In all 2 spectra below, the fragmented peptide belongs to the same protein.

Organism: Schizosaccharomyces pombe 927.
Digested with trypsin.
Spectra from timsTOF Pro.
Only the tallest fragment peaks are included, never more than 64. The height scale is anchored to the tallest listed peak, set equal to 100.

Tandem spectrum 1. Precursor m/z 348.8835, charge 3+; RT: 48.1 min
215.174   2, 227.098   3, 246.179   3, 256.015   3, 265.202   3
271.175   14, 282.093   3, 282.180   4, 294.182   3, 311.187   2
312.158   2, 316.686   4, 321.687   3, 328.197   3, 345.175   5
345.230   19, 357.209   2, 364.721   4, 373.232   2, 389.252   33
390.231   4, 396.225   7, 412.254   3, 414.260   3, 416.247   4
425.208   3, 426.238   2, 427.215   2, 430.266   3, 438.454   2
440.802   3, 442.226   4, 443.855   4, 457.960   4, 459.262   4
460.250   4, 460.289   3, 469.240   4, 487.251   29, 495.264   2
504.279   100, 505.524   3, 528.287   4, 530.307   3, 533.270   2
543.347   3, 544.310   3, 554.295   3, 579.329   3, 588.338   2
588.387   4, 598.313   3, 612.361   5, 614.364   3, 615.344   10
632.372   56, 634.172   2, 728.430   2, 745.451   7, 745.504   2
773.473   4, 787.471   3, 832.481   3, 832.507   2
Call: LVSLKDTIR
Certainty: 0.99
Annotated peaks: 389.252 = y3 | 504.279 = y4 | 632.372 = y5 | 316.686 = y5^2 | 745.451 = y6 | 373.232 = y6^2 | 832.481 = y7 | 271.175 = y2-NH3 | 487.251 = y4-NH3 | 614.364 = y5-H2O | 615.344 = y5-NH3 | 728.430 = y6-NH3 | 364.721 = y6-NH3^2 | 282.180 = b3-H2O | 345.175 = internal-KDT

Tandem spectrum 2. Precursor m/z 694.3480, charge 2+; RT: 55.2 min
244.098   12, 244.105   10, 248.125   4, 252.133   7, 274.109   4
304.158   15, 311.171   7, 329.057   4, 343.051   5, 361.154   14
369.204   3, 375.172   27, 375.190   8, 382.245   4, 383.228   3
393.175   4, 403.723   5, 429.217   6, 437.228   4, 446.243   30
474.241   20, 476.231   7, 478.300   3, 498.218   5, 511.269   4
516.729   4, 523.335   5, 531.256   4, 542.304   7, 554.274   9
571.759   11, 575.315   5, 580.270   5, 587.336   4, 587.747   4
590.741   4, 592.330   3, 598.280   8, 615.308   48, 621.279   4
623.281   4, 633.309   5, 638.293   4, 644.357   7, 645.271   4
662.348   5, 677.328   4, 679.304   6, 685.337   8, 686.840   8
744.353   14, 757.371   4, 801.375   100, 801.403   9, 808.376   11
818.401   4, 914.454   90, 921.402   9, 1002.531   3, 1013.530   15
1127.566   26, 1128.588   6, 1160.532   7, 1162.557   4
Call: IM(ox)NVIGEPVDER
Certainty: 0.99
Annotated peaks: 304.158 = y2 | 615.308 = y5 | 744.353 = y6 | 801.375 = y7 | 914.454 = y8 | 1013.530 = y9 | 1127.566 = y10 | 375.172 = b3 | 474.241 = b4 | 598.280 = y5-NH3 | 311.171 = b3-CH4SO | 446.243 = a4 | 662.348 = parent-CH4SO^2 | 685.337 = parent-H2O^2 | 361.154 = internal-M(ox)NV

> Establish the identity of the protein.
ATP synthase subunit beta, mitochondrial (atp2, P22068).

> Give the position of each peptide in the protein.
IMNVIGEPVDER (141-152), LVSLKDTIR (477-485).

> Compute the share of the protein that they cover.
Of the 525 residues in the protein, the peptides cover 21, or 4%.